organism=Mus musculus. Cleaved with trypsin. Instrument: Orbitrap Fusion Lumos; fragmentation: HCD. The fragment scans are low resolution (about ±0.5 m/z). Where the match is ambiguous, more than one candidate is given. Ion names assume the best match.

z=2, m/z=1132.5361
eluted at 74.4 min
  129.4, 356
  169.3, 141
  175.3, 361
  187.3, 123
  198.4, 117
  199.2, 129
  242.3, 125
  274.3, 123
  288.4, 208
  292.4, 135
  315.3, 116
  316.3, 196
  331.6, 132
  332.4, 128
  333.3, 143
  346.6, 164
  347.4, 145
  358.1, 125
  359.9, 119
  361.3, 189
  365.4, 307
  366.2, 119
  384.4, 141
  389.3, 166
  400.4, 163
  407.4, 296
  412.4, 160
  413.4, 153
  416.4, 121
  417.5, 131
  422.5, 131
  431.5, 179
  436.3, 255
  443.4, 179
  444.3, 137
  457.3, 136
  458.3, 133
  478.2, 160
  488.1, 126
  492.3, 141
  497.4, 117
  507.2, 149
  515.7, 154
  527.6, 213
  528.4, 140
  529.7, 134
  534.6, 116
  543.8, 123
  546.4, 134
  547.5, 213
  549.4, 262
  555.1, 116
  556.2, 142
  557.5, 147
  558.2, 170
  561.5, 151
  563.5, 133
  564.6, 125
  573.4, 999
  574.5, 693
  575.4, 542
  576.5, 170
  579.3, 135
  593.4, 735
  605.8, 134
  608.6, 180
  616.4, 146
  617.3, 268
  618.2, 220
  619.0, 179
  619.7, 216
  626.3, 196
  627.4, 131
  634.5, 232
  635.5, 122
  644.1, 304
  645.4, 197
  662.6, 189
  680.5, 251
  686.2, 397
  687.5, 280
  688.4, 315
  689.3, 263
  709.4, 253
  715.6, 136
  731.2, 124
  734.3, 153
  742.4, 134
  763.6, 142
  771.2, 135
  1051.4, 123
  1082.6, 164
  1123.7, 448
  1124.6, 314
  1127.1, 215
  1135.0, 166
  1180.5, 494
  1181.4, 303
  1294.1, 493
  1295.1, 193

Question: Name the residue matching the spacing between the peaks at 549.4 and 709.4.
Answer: The spacing of 160.0 matches cysteine (C) with carbamidomethylation, whose residue mass is 160.0.

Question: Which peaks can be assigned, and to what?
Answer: 175.3 = y1; 274.3 = b2-H2O; 288.4 = y2; 292.4 = b2; 389.3 = b3-H2O; 407.4 = b3; 478.2 = b4; 549.4 = y4; 593.4 = b5; 662.6 = b6-H2O; 680.5 = b6; 709.4 = y5; 1123.7 = prec-H2O(2+); 1180.5 = y10; 1181.4 = y10 13C; 1294.1 = y11; 1295.1 = y11 13C

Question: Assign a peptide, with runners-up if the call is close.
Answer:
#1 KYDADSSGFISAAELC[Carbamidomethyl]NFLR (prob. 99%)